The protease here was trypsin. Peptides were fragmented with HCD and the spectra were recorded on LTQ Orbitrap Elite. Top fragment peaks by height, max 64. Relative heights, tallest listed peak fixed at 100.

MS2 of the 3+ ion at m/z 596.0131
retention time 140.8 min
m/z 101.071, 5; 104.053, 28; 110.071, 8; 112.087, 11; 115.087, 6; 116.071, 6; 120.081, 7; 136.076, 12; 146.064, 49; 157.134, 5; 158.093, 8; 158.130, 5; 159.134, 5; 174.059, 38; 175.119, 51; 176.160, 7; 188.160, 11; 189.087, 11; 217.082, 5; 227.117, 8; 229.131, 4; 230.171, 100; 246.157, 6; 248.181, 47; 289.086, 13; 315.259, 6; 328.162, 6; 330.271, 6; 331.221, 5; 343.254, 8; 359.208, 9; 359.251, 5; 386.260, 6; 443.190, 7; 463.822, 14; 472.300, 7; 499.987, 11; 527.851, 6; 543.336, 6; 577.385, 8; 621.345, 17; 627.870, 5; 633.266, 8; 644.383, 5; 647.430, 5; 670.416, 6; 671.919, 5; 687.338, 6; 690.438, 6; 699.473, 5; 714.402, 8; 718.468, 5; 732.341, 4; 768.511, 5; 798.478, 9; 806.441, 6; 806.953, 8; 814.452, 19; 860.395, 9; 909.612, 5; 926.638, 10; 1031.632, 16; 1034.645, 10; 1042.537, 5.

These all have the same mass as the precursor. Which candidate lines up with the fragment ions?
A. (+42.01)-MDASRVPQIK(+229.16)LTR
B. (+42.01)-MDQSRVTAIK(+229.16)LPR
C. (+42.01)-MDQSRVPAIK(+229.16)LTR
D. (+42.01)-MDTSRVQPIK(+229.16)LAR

Candidate D, (+42.01)-MDTSRVQPIK(+229.16)LAR.

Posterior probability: 99%
Assignments: 175.119 (y1) | 246.157 (y2) | 926.638 (y6) | 463.822 (y6^2) | 527.851 (y7^2) | 577.385 (y8^2) | 499.987 (y11^3) | 174.059 (b1) | 289.086 (b2) | 633.266 (b5) | 732.341 (b6) | 860.395 (b7) | 714.402 (b10^2) | 158.093 (y1-NH3) | 229.131 (y2-NH3) | 699.473 (y4-NH3) | 909.612 (y6-NH3) | 690.438 (y10-NH3^2) | 798.478 (y12-NH3^2) | 146.064 (a1) | 101.071 (imm(Q)) | 104.053 (imm(M)) | 112.087 (imm(R-NH3)) | 230.171 (cleaved tag)